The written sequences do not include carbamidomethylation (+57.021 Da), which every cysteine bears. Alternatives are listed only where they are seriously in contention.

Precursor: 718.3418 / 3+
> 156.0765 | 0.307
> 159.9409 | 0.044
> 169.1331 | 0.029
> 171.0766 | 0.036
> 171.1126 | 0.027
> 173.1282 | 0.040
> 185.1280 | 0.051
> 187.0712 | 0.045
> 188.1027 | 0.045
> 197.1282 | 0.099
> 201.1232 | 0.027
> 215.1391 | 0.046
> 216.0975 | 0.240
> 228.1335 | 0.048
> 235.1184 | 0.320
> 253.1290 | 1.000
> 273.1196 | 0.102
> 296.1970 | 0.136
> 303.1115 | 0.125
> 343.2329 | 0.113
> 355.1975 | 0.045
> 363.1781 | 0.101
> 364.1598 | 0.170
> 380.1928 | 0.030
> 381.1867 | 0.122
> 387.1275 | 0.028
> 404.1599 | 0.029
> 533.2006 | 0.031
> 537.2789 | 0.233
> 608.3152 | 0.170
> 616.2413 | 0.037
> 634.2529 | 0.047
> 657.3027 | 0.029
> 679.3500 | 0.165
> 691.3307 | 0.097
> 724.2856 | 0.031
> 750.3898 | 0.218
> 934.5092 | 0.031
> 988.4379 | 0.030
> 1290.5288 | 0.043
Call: NTGMETPTGVCAALAAAGVQPH - 99%
Mods: only the fixed ones | Formula: C89H145N27O31S2 | Intensity explained: 82% | Bond coverage: 15 of 21 | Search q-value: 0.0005 | Protein match: Monocyte differentiation antigen CD14 (CD14, P08571) | Protein's organism: Homo sapiens | Peptide ends: one end was not made by the enzyme
Fragment assignments: 156.0765 -> y1; 253.1290 -> y2; 381.1867 -> y3; 537.2789 -> y5; 608.3152 -> y6; 679.3500 -> y7; 750.3898 -> y8; 934.5092 -> y10; 216.0975 -> b2; 273.1196 -> b3; 404.1599 -> b4; 533.2006 -> b5; 634.2529 -> b6; 988.4379 -> b10; 1290.5288 -> b13; 235.1184 -> y2-H2O; 363.1781 -> y3-H2O; 364.1598 -> y3-NH3; 387.1275 -> b4-NH3; 616.2413 -> b6-H2O; 188.1027 -> a2; 185.1280 -> internal AL; 228.1335 -> internal VQ; 303.1115 -> internal CAA; 355.1975 -> internal PTGV

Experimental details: Species sampled: Homo sapiens. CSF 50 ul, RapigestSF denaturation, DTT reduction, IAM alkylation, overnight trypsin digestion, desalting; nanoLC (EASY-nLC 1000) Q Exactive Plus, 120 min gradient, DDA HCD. Digestion was done with trypsin. Charge deconvolution was applied to those fragments whose charge was readable.